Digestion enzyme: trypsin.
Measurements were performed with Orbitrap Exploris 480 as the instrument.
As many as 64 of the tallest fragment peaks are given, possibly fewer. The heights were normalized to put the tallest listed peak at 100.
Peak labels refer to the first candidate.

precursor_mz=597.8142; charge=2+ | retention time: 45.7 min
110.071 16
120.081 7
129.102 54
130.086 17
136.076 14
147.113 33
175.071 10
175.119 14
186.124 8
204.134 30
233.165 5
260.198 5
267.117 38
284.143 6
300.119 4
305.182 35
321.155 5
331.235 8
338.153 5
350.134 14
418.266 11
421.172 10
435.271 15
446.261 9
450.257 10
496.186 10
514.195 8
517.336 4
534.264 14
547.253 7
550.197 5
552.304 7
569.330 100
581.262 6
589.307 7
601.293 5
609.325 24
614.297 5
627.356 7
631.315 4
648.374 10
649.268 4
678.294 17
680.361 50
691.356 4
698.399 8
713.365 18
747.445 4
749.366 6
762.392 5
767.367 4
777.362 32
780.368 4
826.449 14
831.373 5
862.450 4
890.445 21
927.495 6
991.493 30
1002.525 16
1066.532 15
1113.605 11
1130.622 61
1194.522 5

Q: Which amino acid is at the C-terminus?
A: Lysine, i.e. K.

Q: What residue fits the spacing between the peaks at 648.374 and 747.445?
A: gap=99.071; residue=valine (V); residue mass=99.068

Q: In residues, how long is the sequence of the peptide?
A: The peptide is 11 residues long.

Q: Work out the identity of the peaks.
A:
- y1, 147.113
- y2, 204.134
- y3, 305.182
- y4, 418.266
- y5, 517.336
- y6, 648.374
- y7, 747.445
- y10, 1066.532
- b2, 186.124
- b5, 547.253
- b6, 678.294
- b7, 777.362
- b8, 890.445
- b9, 991.493
- y1-H2O, 129.102
- y1-NH3, 130.086
- y10-CH4SO, 1002.525
- b6-CH4SO, 614.297
- b7-CH4SO, 713.365
- b8-CH4SO, 826.449
- b9-CH4SO, 927.495
- a7, 749.366
- a8, 862.450
- precursor-NH3++, 589.307

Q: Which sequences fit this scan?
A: KGDM(+15.99)VMVITGK
Chance of being right: 99%

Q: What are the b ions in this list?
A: b2, b5, b6, b7, b8 and b9.

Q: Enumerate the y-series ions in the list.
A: y1, y2, y3, y4, y5, y6, y7 and y10.

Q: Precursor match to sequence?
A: Error in ppm: -0.8 (calculated m/z 597.8147).

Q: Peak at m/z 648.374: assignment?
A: mz=648.374; ion=y6; description=the last 6 residues (MVITGK), charge 1+